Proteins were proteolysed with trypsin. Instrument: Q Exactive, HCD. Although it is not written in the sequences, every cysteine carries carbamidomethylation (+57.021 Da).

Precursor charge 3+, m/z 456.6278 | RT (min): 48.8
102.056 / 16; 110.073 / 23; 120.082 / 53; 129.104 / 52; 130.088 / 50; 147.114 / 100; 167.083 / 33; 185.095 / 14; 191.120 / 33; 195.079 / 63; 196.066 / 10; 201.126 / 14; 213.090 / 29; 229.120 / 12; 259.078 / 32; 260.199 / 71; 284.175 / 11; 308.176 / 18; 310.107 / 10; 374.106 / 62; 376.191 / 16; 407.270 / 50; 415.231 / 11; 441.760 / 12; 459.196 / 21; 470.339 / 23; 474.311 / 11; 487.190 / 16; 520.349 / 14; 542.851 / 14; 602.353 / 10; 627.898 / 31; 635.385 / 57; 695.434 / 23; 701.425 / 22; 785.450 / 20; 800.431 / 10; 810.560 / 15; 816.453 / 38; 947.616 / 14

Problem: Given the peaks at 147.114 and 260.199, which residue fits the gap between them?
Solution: The difference is 113.085, which corresponds to leucine or isoleucine (L/I), residue mass 113.084.

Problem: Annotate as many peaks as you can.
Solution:
147.114: y1
260.199: y2
129.104: y1-H2O
130.088: y1-NH3
627.898: y12++
470.339: y4
110.073: H immonium
785.450: b8
308.176: b6++
810.560: y8
947.616: y9
474.311: y9++

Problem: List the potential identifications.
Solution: IGIHHGGLLPILK
Confidence: 0.99

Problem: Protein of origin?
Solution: Exosome RNA helicase MTR4 (MTREX, P42285), residues 452 to 464.

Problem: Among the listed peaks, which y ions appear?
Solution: y1, y2, y4, y8, y9 and y12.

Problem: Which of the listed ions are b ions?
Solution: b6 and b8.

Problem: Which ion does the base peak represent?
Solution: mz=147.114; ion=y1; description=the last residue (K), charge 1+